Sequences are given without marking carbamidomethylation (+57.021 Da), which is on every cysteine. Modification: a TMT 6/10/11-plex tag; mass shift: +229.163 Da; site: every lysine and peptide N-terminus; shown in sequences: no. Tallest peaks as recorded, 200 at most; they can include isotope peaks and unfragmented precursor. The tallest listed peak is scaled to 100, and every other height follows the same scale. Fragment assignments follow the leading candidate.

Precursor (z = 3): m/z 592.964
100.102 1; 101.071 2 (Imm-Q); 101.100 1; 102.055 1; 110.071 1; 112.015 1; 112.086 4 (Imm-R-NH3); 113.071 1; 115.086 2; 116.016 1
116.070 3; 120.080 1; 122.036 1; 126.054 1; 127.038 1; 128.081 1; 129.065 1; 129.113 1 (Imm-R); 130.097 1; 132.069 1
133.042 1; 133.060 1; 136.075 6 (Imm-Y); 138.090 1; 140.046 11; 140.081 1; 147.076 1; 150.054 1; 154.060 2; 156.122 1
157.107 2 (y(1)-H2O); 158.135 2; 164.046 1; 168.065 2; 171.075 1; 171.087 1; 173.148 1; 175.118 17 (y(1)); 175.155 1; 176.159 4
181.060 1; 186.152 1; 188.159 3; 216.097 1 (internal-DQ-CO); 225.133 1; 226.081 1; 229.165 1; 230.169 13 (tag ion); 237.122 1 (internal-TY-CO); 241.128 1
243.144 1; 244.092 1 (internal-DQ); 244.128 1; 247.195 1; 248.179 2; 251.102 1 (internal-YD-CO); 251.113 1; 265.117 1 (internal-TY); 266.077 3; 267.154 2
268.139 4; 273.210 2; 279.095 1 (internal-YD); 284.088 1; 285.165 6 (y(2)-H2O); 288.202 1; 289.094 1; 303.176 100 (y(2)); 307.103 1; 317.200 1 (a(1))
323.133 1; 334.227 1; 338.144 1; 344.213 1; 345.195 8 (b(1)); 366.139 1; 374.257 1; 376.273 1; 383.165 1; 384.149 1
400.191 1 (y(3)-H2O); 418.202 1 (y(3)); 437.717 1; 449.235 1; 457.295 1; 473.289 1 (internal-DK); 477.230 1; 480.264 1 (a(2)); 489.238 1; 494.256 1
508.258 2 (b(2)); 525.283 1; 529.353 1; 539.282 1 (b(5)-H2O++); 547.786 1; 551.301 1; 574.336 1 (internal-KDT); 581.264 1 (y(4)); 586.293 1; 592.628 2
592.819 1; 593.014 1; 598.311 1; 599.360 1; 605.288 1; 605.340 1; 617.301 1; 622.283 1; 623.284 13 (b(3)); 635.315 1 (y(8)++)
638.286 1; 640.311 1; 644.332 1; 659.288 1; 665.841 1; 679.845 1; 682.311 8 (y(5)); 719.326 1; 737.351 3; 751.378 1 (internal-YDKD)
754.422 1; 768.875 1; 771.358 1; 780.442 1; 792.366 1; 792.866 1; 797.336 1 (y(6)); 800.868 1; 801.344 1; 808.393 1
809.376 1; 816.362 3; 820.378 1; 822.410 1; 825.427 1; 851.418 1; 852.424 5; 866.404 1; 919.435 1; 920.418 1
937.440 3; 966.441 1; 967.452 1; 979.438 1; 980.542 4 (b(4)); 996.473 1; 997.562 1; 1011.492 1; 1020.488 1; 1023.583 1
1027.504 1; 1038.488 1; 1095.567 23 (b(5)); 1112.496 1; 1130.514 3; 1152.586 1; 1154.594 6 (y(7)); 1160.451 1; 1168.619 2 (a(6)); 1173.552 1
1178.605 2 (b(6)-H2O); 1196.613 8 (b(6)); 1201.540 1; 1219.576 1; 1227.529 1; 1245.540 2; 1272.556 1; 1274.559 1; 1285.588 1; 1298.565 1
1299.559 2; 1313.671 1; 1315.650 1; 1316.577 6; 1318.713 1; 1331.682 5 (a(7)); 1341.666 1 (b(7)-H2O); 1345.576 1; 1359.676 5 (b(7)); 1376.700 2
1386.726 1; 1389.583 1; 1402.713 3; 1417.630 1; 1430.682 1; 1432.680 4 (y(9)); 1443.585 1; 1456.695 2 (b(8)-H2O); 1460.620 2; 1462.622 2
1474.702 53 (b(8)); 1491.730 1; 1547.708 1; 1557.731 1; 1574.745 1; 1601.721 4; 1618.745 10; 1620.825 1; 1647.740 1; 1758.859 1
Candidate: DYDKDTYDQR
Confidence in the match: 0.99
PTMs: only the fixed ones | Theoretical neutral mass: 1775.8732 Da | Explained intensity: 65% | Bonds covered: 9 of 9 | Organism: Nematostella vectensis | Neutral mass: 1775.870 Da

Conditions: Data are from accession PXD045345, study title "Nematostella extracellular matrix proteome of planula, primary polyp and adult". The sample was obtained from Nematostella vectensis. Sample details: material: decellularized mesoglea (extracellular matrix). Digestion of the proteins employed trypsin. The spectra were recorded on Q Exactive.